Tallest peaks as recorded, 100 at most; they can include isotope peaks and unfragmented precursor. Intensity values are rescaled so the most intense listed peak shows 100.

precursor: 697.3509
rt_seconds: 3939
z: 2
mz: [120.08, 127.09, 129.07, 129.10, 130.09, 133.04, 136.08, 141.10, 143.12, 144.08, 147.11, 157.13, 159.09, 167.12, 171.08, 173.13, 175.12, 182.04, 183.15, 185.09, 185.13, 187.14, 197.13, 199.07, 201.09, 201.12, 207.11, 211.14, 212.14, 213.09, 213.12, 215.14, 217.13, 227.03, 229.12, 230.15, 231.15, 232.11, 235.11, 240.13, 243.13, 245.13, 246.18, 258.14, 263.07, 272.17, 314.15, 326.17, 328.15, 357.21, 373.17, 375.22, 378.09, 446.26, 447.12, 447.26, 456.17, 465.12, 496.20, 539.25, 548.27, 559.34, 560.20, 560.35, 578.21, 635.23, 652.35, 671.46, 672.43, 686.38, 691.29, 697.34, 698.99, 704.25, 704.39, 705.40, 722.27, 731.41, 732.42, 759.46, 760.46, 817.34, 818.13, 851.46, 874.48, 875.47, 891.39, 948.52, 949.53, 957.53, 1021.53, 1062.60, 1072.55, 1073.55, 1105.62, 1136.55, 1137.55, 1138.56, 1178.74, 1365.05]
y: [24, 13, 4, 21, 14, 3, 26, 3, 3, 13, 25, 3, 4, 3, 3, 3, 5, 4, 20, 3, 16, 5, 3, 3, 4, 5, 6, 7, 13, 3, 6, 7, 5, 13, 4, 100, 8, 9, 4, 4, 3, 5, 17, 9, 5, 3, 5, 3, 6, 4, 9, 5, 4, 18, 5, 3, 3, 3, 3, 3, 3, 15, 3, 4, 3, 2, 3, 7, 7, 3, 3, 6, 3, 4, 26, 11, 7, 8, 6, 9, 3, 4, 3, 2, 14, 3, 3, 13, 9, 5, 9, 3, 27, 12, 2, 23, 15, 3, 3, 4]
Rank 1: (cam)-SLDM(ox)DSIIAEVK, 0.70; else something unlisted, 0.30
Precursor neutral mass: 1392.687 Da
What each peak is: y_1-H2O = 129.10 | y_1-NH3 = 130.09 | y_1 = 147.11 | a_2 = 230.15 | a_2 M+1 = 231.15 | b_2-H2O = 240.13 | y_2 = 246.18 | b_2 = 258.14 | y_3-H2O = 357.21 | b_3 = 373.17 | y_3 = 375.22 | internal-DM(ox)D = 378.09 | y_4 = 446.26 | y_4 M+1 = 447.26 | y_5 = 559.34 | y_5 M+1 = 560.35 | b_5 = 635.23 | y_6 = 672.43 | b_6-H2O = 704.25 | b_6 = 722.27 | y_7 = 759.46 | y_7 M+1 = 760.46 | b_7-H2O = 817.34 | y_8 = 874.48 | y_9-CH4SO = 957.53 | y_9 = 1021.53 | y_10-CH4SO = 1072.55 | y_10-CH4SO M+1 = 1073.55 | y_10 = 1136.55 | y_10 M+1 = 1137.55

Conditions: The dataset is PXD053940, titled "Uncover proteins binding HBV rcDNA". Sample origin: Homo sapiens. Recorded for this sample: strain: HepG2-NTCP-K7; material: cell extract; time: 5 min; extract: streptavidin bead pull-down, urea elution. The proteins were cleaved with trypsin. Instrument: Orbitrap Exploris 480; fragmentation: HCD.